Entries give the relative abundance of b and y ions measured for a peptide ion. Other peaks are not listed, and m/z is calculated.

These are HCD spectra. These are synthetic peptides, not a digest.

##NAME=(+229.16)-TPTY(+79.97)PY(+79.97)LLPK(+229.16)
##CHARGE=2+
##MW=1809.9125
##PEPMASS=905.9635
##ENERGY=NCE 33
    331.22 680 b1
    376.28 140 y1
    473.33 1000 y2
    520.29 60 y6^2+
    529.32 130 b3
    586.41 160 y3
    641.81 20 y7^2+
    699.50 40 y4
    740.86 120 y9^2+
    772.35 250 b4
    1039.58 350 y6
    1112.43 20 b6
    1225.51 40 b7
    1282.61 40 y7
    1338.60 90 b8
    1435.65 10 b9
    1480.71 100 y9

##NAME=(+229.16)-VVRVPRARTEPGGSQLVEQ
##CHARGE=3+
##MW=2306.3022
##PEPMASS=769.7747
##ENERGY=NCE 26
    147.08 819 y1
    276.12 273 y2
    468.82 182 b6^2+
    582.39 91 b8^2+
    697.43 1000 b10^2+
    802.98 91 b13^2+
    910.53 182 b15^2+
    914.46 546 y9
    967.07 454 b16^2+
    1016.60 728 b17^2+
    1081.12 637 b18^2+

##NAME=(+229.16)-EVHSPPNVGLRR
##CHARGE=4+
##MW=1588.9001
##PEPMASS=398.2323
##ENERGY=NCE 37
    175.12 590 y1
    298.17 120 b3^2+
    300.70 20 y5^2+
    331.22 250 y2
    341.69 80 b4^2+
    357.72 50 y6^2+
    359.21 960 b1
    390.22 30 b5^2+
    406.25 630 y7^2+
    454.77 310 y8^2+
    458.28 1000 b2
    498.29 160 y9^2+
    501.33 100 y4
    595.34 120 b3
    600.39 50 y5
    682.37 30 b4
    714.44 100 y6
    811.49 150 y7

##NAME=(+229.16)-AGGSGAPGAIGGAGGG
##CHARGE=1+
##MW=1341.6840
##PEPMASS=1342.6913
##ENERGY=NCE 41
    133.06 20 y2
    190.08 50 y3
    261.12 20 y4
    301.21 310 b1
    318.14 10 y5
    358.23 190 b2
    375.16 30 y6
    415.25 220 b3
    488.25 20 y7
    502.28 480 b4
    559.30 1000 b5
    630.34 660 b6
    713.36 30 y10
    727.39 60 b7
    784.42 290 b8
    855.45 140 b9
    968.54 20 b10
    1025.56 20 b11
    1082.58 10 b12

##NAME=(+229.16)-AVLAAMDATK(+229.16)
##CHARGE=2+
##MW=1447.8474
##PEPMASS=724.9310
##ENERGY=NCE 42
    301.21 1000 b1
    376.28 320 y1
    400.28 790 b2
    477.32 160 y2
    513.36 410 b3
    548.36 350 y3
    584.40 290 b4
    655.43 170 b5
    663.39 80 y4
    786.47 20 b6
    794.43 60 y5
    865.47 60 y6
    901.50 100 b7
    936.50 70 y7
    972.54 20 b8
    1049.59 40 y8
    1148.65 20 y9

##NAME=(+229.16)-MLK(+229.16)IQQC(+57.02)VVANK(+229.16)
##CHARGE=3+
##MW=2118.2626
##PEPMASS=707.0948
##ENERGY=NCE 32
    361.21 140 b1
    376.28 210 y1
    416.28 280 b3^2+
    472.82 250 b4^2+
    474.29 110 b2
    490.32 400 y2
    524.29 20 y7^2+
    536.85 580 b5^2+
    561.36 790 y3
    600.88 480 b6^2+
    660.42 720 y4
    680.90 1000 b7^2+
    730.43 780 b8^2+
    759.49 290 y5
    779.96 580 b9^2+
    815.48 270 b10^2+
    823.49 120 y10^2+
    831.55 90 b3
    872.50 130 b11^2+
    880.04 190 y11^2+
    919.52 270 y6
    944.64 70 b4
    1047.58 200 y7
    1072.70 80 b5
    1175.64 140 y8
    1200.75 40 b6
    1288.72 70 y9
    1360.78 20 b7
    1459.85 40 b8
    1558.92 30 b9
    1629.96 20 b10